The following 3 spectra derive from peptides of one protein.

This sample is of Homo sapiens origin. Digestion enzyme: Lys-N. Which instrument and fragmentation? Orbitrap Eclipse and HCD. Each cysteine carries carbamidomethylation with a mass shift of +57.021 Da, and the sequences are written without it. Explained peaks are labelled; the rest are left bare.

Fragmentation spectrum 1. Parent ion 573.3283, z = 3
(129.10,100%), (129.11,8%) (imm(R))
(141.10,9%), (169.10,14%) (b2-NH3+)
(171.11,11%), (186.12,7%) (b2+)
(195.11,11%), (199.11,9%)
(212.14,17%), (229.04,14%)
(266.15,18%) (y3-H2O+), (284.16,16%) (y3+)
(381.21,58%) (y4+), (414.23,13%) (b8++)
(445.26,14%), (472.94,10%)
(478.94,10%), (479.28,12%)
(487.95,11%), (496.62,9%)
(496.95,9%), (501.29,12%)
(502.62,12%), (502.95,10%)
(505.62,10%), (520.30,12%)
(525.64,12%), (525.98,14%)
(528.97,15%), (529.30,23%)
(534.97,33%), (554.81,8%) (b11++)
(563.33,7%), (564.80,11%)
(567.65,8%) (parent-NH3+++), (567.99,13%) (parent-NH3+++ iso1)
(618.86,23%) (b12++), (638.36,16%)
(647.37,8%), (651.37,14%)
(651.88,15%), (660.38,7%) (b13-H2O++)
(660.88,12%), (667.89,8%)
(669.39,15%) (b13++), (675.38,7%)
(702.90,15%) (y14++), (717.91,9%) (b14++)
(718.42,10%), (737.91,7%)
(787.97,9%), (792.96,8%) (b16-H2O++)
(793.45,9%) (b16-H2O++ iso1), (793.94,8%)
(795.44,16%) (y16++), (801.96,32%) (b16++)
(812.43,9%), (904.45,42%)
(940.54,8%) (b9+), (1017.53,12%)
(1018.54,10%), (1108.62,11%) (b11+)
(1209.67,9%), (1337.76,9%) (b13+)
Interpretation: KGQANATRIPAKTPPAP, near certain

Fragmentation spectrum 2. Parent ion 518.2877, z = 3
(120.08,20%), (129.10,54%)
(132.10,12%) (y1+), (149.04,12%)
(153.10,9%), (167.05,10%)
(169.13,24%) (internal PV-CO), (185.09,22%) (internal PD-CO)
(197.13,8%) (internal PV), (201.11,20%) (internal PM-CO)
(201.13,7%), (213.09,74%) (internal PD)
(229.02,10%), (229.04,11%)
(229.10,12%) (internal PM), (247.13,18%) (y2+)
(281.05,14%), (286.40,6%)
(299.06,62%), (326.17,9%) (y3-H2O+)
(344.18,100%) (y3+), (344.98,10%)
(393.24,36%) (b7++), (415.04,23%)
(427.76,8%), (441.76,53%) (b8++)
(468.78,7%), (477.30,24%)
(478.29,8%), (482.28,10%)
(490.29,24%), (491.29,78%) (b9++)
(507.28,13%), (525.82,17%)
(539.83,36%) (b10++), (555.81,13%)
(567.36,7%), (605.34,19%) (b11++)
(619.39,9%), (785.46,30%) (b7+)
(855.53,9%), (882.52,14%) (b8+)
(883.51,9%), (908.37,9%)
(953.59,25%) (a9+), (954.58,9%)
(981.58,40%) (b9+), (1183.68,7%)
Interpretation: KSRLQTAPVPMPDL, near certain

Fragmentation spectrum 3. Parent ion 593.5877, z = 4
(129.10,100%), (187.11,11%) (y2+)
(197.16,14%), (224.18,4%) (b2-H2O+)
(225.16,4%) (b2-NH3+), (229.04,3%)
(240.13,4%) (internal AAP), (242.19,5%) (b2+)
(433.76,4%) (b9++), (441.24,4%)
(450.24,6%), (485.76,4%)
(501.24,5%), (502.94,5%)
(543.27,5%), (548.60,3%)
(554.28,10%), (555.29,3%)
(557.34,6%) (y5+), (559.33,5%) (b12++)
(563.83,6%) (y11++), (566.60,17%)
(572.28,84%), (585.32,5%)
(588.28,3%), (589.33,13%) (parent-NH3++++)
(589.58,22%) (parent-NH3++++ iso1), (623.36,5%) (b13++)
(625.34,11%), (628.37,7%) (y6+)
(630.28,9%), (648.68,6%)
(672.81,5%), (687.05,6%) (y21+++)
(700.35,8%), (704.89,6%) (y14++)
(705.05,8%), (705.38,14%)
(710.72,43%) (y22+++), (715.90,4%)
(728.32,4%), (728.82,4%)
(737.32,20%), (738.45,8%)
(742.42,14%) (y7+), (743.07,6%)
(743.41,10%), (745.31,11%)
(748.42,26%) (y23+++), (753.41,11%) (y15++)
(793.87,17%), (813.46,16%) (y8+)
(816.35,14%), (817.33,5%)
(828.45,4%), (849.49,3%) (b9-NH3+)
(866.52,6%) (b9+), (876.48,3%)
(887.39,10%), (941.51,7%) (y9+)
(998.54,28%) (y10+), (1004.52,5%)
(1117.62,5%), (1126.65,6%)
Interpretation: KIATPRGAAPPGQKGQANATRIPA, near certain

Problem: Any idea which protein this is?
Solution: Microtubule-associated protein tau (MAPT, P10636).

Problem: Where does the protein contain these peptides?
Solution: KIATPRGAAPPGQKGQANATRIPA (467-490), KGQANATRIPAKTPPAP (480-496), KSRLQTAPVPMPDL (557-570).

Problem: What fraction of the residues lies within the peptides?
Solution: That is 44 of 758 residues, so 6%.